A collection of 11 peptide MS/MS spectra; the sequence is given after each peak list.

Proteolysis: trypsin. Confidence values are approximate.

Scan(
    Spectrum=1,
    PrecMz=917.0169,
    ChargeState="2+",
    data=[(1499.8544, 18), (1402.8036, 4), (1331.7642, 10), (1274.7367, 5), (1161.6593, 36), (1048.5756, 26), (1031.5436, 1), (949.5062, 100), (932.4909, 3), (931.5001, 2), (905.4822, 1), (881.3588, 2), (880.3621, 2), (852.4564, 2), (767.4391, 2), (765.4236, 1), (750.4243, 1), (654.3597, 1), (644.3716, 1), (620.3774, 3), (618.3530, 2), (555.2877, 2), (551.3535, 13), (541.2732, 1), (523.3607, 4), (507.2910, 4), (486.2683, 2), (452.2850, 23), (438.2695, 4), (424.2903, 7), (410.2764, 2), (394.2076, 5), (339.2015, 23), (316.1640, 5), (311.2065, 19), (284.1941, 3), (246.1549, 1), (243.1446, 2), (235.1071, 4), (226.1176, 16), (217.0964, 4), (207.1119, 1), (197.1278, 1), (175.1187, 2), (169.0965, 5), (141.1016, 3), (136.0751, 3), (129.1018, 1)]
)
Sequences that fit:
#1 FSVPAGILVPSFGTLTAR 99%
PTMs: none
Molecular formula: C86H137N21O23
Monoisotopic mass: 1832.0196 Da
Precursor error: -0.2 ppm
Intensity explained: 83%
Explained peaks: 175.1187 is y1, 246.1549 is y2, 618.3530 is y6, 765.4236 is y7, 852.4564 is y8, 949.5062 is y9, 1048.5756 is y10, 1161.6593 is y11, 1274.7367 is y12, 1331.7642 is y13, 1402.8036 is y14, 1499.8544 is y15, 750.4243 is y15++, 235.1071 is b2, 931.5001 is y9-H2O, 1031.5436 is y10-NH3, 217.0964 is b2-H2O, 316.1640 is b3-H2O, 541.2732 is b6-H2O, 654.3597 is b7-H2O, 767.4391 is b8-H2O, 207.1119 is a2, 141.1016 is int(PA-CO), 169.0965 is int(PA), 197.1278 is int(VP), 226.1176 is int(PAG), 284.1941 is int(GIL), 339.2015 is int(PAGI), 452.2850 is int(PAGIL), 551.3535 is int(PAGILV)

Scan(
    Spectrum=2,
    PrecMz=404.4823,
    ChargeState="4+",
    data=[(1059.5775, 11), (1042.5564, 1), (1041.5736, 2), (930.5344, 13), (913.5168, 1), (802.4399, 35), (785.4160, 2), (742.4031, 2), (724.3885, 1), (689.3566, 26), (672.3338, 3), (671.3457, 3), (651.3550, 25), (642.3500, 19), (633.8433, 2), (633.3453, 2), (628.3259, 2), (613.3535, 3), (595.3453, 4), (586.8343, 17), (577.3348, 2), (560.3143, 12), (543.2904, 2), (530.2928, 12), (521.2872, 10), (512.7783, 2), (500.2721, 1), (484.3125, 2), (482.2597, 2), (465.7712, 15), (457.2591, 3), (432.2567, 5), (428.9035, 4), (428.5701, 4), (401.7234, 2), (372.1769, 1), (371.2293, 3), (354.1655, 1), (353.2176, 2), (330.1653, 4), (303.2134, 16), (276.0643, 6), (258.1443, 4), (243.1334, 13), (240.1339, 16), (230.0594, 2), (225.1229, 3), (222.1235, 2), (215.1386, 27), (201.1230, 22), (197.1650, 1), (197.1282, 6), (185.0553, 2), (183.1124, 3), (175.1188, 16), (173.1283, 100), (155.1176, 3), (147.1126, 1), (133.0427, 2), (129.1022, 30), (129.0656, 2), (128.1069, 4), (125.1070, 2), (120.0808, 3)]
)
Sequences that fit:
#1 LSLEIEKLEQEKR 99%
PTMs: none
Molecular formula: C70H123N19O24
Monoisotopic mass: 1613.8988 Da
Precursor error: +0.8 ppm
Intensity explained: 83%
Explained peaks: 175.1188 is y1, 303.2134 is y2, 432.2567 is y3, 560.3143 is y4, 689.3566 is y5, 802.4399 is y6, 401.7234 is y6++, 930.5344 is y7, 465.7712 is y7++, 1059.5775 is y8, 530.2928 is y8++, 586.8343 is y9++, 651.3550 is y10++, 201.1230 is b2, 543.2904 is y4-NH3, 671.3457 is y5-H2O, 672.3338 is y5-NH3, 785.4160 is y6-NH3, 913.5168 is y7-NH3, 457.2591 is y7-NH3++, 1041.5736 is y8-H2O, 1042.5564 is y8-NH3, 521.2872 is y8-H2O++, 642.3500 is y10-H2O++, 742.4031 is y12-H2O++, 183.1124 is b2-H2O, 173.1283 is a2, 215.1386 is int(LE-CO), 225.1229 is int(LE-H2O), 240.1339 is int(EK-H2O), 243.1334 is int(LE), 258.1443 is int(EK), 330.1653 is int(SLE), 353.2176 is int(IEK-H2O), 354.1655 is int(EIE-H2O), 371.2293 is int(IEK), 372.1769 is int(EIE), 484.3125 is int(IEKL), 500.2721 is int(EIEK)

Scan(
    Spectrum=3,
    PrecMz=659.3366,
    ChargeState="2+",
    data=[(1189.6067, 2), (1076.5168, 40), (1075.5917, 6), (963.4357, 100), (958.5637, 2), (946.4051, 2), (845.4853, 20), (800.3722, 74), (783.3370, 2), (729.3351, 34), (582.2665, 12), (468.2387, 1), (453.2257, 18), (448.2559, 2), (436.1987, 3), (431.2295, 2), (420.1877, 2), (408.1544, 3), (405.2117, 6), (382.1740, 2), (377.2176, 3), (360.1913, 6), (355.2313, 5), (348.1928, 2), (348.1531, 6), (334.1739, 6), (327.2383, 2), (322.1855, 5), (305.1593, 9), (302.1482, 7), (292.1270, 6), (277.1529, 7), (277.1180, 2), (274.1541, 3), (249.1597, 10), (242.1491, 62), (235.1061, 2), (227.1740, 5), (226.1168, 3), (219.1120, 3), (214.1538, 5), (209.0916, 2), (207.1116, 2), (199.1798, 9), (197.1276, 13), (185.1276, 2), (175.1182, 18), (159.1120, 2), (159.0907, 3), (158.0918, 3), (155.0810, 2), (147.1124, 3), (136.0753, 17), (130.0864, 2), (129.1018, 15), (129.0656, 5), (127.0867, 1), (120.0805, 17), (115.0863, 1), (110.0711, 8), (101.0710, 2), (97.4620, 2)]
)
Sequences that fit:
#1 GAILYAFEMFR 99%
PTMs: none
Molecular formula: C63H92N14O15S
Monoisotopic mass: 1316.6587 Da
Precursor error: -0.1 ppm
Intensity explained: 79%
Explained peaks: 175.1182 is y1, 322.1855 is y2, 453.2257 is y3, 582.2665 is y4, 729.3351 is y5, 800.3722 is y6, 963.4357 is y7, 1076.5168 is y8, 1189.6067 is y9, 129.0656 is b2, 242.1491 is b3, 355.2313 is b4, 158.0918 is y1-NH3, 305.1593 is y2-NH3, 436.1987 is y3-NH3, 946.4051 is y7-NH3, 101.0710 is a2, 214.1538 is a3, 327.2383 is a4, 185.1276 is int(AI), 199.1798 is int(IL-CO), 207.1116 is int(YA-CO), 219.1120 is int(AF), 227.1740 is int(IL), 235.1061 is int(YA), 249.1597 is int(LY-CO), 277.1180 is int(FE), 277.1529 is int(LY), 348.1531 is int(AFE), 348.1928 is int(LYA), 382.1740 is int(YAF), 408.1544 is int(FEM), 120.0805 is immonium F, 136.0753 is immonium Y

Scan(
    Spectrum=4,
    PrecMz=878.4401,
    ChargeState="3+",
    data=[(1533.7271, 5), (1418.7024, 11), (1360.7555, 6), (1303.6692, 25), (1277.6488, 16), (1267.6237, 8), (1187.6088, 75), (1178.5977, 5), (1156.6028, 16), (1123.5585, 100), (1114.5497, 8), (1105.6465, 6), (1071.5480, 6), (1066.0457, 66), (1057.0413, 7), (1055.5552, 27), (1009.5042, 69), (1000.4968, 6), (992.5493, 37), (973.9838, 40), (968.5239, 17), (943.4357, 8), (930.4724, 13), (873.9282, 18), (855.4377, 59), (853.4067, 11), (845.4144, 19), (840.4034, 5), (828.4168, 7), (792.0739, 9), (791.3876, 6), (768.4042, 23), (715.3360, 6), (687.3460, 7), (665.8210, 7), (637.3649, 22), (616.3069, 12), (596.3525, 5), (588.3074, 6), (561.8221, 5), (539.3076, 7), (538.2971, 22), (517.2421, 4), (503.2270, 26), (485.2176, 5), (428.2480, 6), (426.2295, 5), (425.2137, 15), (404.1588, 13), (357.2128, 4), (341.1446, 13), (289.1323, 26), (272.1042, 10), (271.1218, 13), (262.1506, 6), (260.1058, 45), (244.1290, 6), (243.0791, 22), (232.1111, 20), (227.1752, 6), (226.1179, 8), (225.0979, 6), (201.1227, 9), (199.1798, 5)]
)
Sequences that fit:
#1 VC(cam)KDLASLGRDDFTSLSMVLYSR 99%
PTMs: carbamidomethylation on C2
Molecular formula: C113H185N31O37S2
Monoisotopic mass: 2632.2989 Da
Precursor error: -0.2 ppm
Intensity explained: 80%
Explained peaks: 262.1506 is y2, 425.2137 is y3, 538.2971 is y4, 637.3649 is y5, 768.4042 is y6, 855.4377 is y7, 968.5239 is y8, 1055.5552 is y9, 1156.6028 is y10, 1303.6692 is y11, 1418.7024 is y12, 1533.7271 is y13, 845.4144 is y14++, 873.9282 is y15++, 930.4724 is y16++, 973.9838 is y17++, 1009.5042 is y18++, 1066.0457 is y19++, 1123.5585 is y20++, 1187.6088 is y21++, 792.0739 is y21+++, 1267.6237 is y22++, 260.1058 is b2, 503.2270 is b4, 616.3069 is b5, 687.3460 is b6, 665.8210 is b12++, 1000.4968 is y18-H2O++, 1057.0413 is y19-H2O++, 1114.5497 is y20-H2O++, 1178.5977 is y21-H2O++, 485.2176 is b4-H2O, 232.1111 is a2, 201.1227 is int(SL), 244.1290 is int(KD), 289.1323 is int(C(cam)K), 357.2128 is int(KDL), 404.1588 is int(C(cam)KD), 428.2480 is int(KDLA), 517.2421 is int(C(cam)KDL)

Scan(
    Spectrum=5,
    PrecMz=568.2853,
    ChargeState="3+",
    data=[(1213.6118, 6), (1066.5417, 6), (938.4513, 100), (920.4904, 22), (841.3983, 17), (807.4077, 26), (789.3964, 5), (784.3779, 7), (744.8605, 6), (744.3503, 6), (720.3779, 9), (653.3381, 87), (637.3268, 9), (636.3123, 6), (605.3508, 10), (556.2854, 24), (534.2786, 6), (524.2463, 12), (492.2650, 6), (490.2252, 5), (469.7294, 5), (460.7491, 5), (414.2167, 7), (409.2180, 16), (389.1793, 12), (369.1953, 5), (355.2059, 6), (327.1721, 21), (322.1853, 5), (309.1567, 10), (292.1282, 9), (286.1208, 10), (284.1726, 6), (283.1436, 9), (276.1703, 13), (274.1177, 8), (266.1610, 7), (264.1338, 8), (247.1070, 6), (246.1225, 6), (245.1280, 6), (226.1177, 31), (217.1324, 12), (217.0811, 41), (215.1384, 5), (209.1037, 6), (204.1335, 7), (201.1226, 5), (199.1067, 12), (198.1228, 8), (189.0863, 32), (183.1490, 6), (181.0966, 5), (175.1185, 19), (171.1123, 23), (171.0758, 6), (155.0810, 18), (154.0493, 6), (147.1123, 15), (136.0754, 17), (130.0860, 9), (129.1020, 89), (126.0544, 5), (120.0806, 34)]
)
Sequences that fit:
#1 TPQYFKPGMPFSFR 99%
PTMs: none
Molecular formula: C82H115N19O19S
Monoisotopic mass: 1701.8337 Da
Precursor error: +0.2 ppm
Intensity explained: 56%
Explained peaks: 175.1185 is y1, 322.1853 is y2, 409.2180 is y3, 556.2854 is y4, 653.3381 is y5, 784.3779 is y6, 841.3983 is y7, 938.4513 is y8, 469.7294 is y8++, 1066.5417 is y9, 1213.6118 is y10, 199.1067 is b2, 490.2252 is b4, 636.3123 is y5-NH3, 744.3503 is y12-NH3++, 181.0966 is b2-H2O, 309.1567 is b3-H2O, 171.1123 is a2, 155.0810 is int(PG), 198.1228 is int(PQ-CO), 217.1324 is int(PF-CO), 226.1177 is int(PQ), 245.1280 is int(PF), 264.1338 is int(QY-CO), 276.1703 is int(FK), 286.1208 is int(PGM), 292.1282 is int(QY), 389.1793 is int(PQY), 414.2167 is int(KPGM), 120.0806 is immonium F, 136.0754 is immonium Y

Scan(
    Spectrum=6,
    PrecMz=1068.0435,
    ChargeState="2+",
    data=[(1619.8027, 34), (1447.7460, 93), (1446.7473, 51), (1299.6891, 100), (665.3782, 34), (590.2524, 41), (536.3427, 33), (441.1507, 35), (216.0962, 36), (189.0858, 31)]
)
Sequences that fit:
#1 TSSQWVFGPAYFVEYLIK 90%
PTMs: none
Molecular formula: C105H147N21O27
Monoisotopic mass: 2134.0775 Da
Precursor error: -2.4 ppm
Intensity explained: 67%
Explained peaks: 536.3427 is y4, 665.3782 is y5, 1299.6891 is y11, 1446.7473 is y12, 189.0858 is b2, 590.2524 is b5, 216.0962 is int(SQ)

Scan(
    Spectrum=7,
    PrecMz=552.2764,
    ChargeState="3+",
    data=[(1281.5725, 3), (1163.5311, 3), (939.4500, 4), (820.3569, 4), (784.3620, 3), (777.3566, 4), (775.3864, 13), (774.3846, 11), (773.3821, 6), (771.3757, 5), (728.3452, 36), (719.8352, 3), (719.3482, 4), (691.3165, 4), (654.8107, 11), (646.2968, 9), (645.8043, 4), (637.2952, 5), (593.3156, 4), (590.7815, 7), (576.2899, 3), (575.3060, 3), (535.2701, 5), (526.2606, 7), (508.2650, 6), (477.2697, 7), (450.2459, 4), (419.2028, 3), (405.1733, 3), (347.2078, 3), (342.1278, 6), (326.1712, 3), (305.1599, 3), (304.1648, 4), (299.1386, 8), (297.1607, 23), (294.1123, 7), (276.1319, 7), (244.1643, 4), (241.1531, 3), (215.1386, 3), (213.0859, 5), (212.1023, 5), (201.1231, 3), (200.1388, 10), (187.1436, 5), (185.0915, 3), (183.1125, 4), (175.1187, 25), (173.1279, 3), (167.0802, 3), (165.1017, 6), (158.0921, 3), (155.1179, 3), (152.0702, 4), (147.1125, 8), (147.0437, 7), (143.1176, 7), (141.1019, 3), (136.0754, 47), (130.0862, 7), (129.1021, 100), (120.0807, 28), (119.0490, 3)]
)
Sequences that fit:
#1 AKFQETLEDFRDR 99%
PTMs: none
Molecular formula: C72H111N21O24
Monoisotopic mass: 1653.8111 Da
Precursor error: -2.2 ppm
Intensity explained: 38%
Explained peaks: 175.1187 is y1, 593.3156 is y4, 297.1607 is y4++, 526.2606 is y8++, 590.7815 is y9++, 654.8107 is y10++, 728.3452 is y11++, 200.1388 is b2, 347.2078 is b3, 158.0921 is y1-NH3, 575.3060 is y4-H2O, 576.2899 is y4-NH3, 691.3165 is y5-NH3, 820.3569 is y6-NH3, 1163.5311 is y9-NH3, 645.8043 is y10-H2O++, 646.2968 is y10-NH3++, 719.8352 is y11-NH3++, 183.1125 is b2-NH3, 165.1017 is b3-H2O++, 405.1733 is int(FQE), 419.2028 is int(DFR), 120.0807 is immonium F

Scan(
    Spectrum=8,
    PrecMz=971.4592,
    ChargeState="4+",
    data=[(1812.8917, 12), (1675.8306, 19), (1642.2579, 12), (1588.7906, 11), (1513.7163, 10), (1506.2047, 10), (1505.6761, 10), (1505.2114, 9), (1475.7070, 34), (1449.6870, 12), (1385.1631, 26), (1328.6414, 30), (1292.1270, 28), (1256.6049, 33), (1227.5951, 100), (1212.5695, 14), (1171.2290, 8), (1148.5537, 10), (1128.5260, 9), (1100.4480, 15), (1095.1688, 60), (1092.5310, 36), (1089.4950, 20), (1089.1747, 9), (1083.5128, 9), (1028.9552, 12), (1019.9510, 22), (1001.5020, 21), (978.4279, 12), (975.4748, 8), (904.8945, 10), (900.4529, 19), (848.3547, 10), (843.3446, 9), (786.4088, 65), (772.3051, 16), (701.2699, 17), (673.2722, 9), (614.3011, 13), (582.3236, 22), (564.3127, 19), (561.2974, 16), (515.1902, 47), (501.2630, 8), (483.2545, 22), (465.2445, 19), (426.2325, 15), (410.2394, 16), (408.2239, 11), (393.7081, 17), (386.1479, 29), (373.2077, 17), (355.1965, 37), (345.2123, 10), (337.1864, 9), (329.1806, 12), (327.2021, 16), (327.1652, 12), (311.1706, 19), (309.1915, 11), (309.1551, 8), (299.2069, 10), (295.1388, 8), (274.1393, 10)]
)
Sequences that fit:
#1 ATTVAGVPC(cam)QEWAAQEPHHHSIFTPETNPQSGLER 99%
PTMs: carbamidomethylation on C9
Molecular formula: C168H252N50O55S
Monoisotopic mass: 3881.8180 Da
Precursor error: -2.6 ppm
Intensity explained: 75%
Explained peaks: 561.2974 is y5, 786.4088 is y7, 393.7081 is y7++, 900.4529 is y8, 1001.5020 is y9, 1227.5951 is y11, 614.3011 is y11++, 1328.6414 is y12, 1475.7070 is y13, 1588.7906 is y14, 1675.8306 is y15, 1812.8917 is y16, 975.4748 is y17++, 1092.5310 is y19++, 1256.6049 is y22++, 1292.1270 is y23++, 1385.1631 is y24++, 1449.6870 is y25++, 1513.7163 is y26++, 1642.2579 is y28++, 1095.1688 is y28+++, 274.1393 is b3, 373.2077 is b4, 501.2630 is b6, 1083.5128 is y19-H2O++, 1148.5537 is y20-NH3++, 1212.5695 is y21-NH3++, 1505.2114 is y26-NH3++, 355.1965 is b4-H2O, 426.2325 is b5-H2O, 483.2545 is b6-H2O, 582.3236 is b7-H2O, 345.2123 is a4, 327.2021 is int(VAGV), 329.1806 is int(TVAG), 386.1479 is int(PC(cam)Q), 515.1902 is int(PC(cam)QE), 701.2699 is int(PC(cam)QEW), 772.3051 is int(PC(cam)QEWA)

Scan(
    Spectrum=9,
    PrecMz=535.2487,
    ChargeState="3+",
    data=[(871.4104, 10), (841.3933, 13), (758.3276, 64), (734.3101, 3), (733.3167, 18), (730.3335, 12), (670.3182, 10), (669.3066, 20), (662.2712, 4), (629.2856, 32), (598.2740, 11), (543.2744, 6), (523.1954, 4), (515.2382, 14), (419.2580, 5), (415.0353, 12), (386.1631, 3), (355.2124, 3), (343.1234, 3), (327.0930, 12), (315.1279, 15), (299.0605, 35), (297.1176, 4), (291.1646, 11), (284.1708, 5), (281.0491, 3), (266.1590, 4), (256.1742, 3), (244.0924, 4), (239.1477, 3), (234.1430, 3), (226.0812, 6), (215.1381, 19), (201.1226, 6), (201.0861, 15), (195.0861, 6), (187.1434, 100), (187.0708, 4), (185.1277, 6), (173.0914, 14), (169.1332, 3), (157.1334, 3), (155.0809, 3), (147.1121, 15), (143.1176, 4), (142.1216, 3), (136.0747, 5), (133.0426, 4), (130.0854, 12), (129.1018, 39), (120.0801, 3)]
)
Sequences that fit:
#1 VREEDEIAM(ox)C(cam)AHK 90%
PTMs: oxidation on M9 and carbamidomethylation on C10
Molecular formula: C64H106N20O24S2
Monoisotopic mass: 1602.7130 Da
Precursor error: +7.0 ppm
Intensity explained: 41%
Explained peaks: 147.1121 is y1, 284.1708 is y2, 515.2382 is y4, 662.2712 is y5, 256.1742 is b2, 629.2856 is b5, 758.3276 is b6, 871.4104 is b7, 129.1018 is y1-H2O, 130.0854 is y1-NH3, 266.1590 is y2-H2O, 598.2740 is y5-CH4SO, 669.3066 is y6-CH4SO, 239.1477 is b2-NH3, 120.0801 is b2-NH3++, 730.3335 is a6, 133.0426 is immonium C(cam)

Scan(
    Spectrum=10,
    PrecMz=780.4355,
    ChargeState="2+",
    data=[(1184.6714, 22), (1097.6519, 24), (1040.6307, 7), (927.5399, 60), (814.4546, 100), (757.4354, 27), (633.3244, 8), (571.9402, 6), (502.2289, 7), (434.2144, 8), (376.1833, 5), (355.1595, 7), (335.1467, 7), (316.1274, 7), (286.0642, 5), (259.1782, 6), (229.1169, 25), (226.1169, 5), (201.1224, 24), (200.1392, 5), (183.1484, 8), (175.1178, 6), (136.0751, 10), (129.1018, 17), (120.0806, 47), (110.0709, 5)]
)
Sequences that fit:
#1 DLFSGLIGPLIVC(cam)R 99%
PTMs: carbamidomethylation on C13
Molecular formula: C71H118N18O19S
Monoisotopic mass: 1558.8541 Da
Precursor error: +1.5 ppm
Intensity explained: 82%
Explained peaks: 175.1178 is y1, 335.1467 is y2, 434.2144 is y3, 757.4354 is y6, 814.4546 is y7, 927.5399 is y8, 1040.6307 is y9, 1097.6519 is y10, 1184.6714 is y11, 229.1169 is b2, 376.1833 is b3, 633.3244 is b6, 502.2289 is b5-H2O, 201.1224 is a2, 120.0806 is immonium F

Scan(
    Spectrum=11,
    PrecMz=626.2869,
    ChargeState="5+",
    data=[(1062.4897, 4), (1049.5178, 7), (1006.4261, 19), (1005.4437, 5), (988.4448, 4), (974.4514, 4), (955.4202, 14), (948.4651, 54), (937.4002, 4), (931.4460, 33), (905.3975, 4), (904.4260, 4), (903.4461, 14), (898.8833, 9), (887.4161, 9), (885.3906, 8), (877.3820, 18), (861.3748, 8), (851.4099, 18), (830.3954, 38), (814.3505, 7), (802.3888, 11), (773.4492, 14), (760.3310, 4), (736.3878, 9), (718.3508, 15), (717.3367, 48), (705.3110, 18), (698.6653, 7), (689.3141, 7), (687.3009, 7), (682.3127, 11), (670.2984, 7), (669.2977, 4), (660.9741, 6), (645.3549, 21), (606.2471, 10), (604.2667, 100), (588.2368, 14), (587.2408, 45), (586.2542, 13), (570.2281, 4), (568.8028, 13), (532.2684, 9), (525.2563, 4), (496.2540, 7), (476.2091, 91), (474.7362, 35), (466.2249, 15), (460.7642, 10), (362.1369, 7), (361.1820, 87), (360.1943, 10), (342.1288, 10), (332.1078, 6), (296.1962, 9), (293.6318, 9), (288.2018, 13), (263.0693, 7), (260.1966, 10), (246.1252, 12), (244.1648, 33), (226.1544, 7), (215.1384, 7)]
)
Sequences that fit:
#1 LVM(ox)DVAHIHEEC(cam)C(cam)KGNVLEC(cam)LQDGER 90%
PTMs: oxidation on M3, carbamidomethylation on C12, carbamidomethylation on C13 and carbamidomethylation on C20
Molecular formula: C127H207N39O45S4
Monoisotopic mass: 3126.3991 Da
Precursor error: -0.3 ppm
Intensity explained: 42%
Explained peaks: 361.1820 is y3, 476.2091 is y4, 604.2667 is y5, 877.3820 is y7, 1006.4261 is y8, 1005.4437 is y25+++, 360.1943 is b3, 955.4202 is b16++, 670.2984 is b17+++, 586.2542 is y5-H2O, 587.2408 is y5-NH3, 293.6318 is y5-H2O++, 296.1962 is b3-CH4SO, 861.3748 is b14-NH3++, 263.0693 is int(M(ox)D), 362.1369 is int(VM(ox)D)